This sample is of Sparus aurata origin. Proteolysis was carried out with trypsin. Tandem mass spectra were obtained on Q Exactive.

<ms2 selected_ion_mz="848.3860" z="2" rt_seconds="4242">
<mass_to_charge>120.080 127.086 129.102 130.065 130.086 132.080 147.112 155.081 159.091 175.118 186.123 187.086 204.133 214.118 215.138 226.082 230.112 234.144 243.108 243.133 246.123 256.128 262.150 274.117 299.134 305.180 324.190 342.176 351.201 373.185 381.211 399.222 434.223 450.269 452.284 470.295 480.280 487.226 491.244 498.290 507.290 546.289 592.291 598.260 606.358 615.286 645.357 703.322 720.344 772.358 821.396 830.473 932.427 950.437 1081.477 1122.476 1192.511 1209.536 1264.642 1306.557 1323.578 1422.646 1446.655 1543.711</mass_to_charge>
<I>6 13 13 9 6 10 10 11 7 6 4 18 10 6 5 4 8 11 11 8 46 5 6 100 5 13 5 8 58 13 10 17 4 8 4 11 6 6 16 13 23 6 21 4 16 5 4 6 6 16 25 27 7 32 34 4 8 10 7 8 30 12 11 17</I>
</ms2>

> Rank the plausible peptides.
1. SWVNQMETQTGEASK	0.99

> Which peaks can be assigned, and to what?
129.10 → y1-H2O
130.09 → y1-NH3
147.11 → y1
159.09 → imm(W)
186.12 → VN-CO internal
214.12 → VN internal
230.11 → TQ internal
234.14 → y2
243.11 → NQ internal
246.12 → a2
274.12 → b2
305.18 → y3
342.18 → VNQ internal
373.19 → b3
434.22 → y4
487.23 → b4
491.24 → y5
592.29 → y6
598.26 → b5-NH3
615.29 → b5
703.32 → y7-NH3
720.34 → y7
821.40 → y8
932.43 → y9-H2O
950.44 → y9
1081.48 → y10
1192.51 → y11-NH3
1209.54 → y11
1306.56 → y12-NH3
1323.58 → y12
1422.65 → y13

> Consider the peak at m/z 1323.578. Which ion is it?
m/z 1323.578: y12, the last 12 residues (NQMETQTGEASK), charge 1+.